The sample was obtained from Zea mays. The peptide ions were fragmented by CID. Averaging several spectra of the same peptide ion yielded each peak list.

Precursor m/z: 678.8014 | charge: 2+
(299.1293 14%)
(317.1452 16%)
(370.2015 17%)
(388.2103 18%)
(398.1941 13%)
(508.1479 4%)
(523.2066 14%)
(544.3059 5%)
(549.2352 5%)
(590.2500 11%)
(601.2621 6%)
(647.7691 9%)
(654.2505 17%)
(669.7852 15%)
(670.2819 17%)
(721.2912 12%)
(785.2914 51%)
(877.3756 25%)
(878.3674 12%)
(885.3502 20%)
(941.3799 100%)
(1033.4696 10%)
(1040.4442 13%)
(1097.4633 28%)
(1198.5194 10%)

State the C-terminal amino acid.
That is lysine (K).

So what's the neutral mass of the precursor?
Using (m/z − 1.00728) × 2, the mass is 1355.588 Da.

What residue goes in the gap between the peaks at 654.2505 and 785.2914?
The distance between the peaks is 131.0409, which fits the residue mass of methionine (M), 131.0405.

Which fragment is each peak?
y4 at 523.2066; y5 +M at 654.2505; y6 +M at 785.2914; y8 +GV at 941.3799; y9 +V at 1040.4442; y10 +G at 1097.4633; y10++ at 549.2352; y11 +T at 1198.5194; b4 at 317.1452; y5-CH4SO at 590.2500; y6-CH4SO at 721.2912; y8-CH4SO at 877.3756; y10-CH4SO at 1033.4696; b4-H2O at 299.1293; b5-H2O at 398.1941; precursor-H2O++ at 669.7852; precursor-NH3++ at 670.2819; internal-MNDM(ox) at 508.1479; y8-CH4SO M+1 at 878.3674

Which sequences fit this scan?
SATGVGVMMNDM(ox)K
Assignment confidence: very likely
Alternatives: SATGVGVMM(ox)NDMK - long shot
Same sequence; the site is what is uncertain.

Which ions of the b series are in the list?
b4.

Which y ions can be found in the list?
y4, y5, y6, y8, y9, y10 and y11.

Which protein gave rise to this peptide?
Alcohol dehydrogenase class-3 (FDH, P93629), residues 120 to 132.